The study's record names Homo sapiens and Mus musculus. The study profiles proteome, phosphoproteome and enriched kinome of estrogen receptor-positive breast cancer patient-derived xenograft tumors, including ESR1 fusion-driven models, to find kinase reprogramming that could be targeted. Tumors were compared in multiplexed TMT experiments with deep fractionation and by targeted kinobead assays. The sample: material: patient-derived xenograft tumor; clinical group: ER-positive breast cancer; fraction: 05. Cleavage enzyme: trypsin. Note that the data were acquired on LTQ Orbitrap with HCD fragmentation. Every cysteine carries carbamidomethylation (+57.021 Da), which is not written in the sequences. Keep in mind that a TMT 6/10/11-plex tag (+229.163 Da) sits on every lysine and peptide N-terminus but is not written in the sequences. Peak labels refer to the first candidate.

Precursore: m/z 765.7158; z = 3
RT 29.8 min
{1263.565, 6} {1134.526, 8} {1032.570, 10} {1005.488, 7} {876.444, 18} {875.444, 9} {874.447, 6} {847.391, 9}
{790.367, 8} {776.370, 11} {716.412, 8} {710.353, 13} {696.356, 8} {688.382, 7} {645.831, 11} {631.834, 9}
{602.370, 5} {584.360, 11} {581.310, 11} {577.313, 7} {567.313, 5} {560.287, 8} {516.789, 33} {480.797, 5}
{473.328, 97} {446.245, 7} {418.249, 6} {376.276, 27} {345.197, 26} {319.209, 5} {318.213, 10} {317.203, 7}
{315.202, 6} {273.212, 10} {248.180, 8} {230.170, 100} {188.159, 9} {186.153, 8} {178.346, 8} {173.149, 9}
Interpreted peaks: y1 at 376.276, y2 at 473.328, y3 at 602.370, y4 at 716.412, y5 at 876.444, y6 at 1005.488, y7 at 1134.526, y8 at 1263.565, b1 at 345.197, b2 at 446.245, b3 at 560.287, b5 at 1032.570, b5^2+ at 516.789, b6^2+ at 581.310, b7^2+ at 645.831, b8^2+ at 710.353, b9^2+ at 790.367, b10^2+ at 847.391, y3-H2O at 584.360, a1 at 317.203, a2 at 418.249, internal TNKD at 688.382, whole tag at 230.170
Candidate sequences:
1) DTNKDEEECNEPK (0.99)
Modified residues: only the fixed ones; Molecular formula: C86[13C]12H158N21[15N]3O36S; Precursor error: -2.1 ppm; Explained intensity: 77%; Bond coverage: 11 of 12; Protein: E3 ubiquitin-protein ligase HECTD1 (HECTD1, Q9ULT8); Measured neutral mass: 2294.126 Da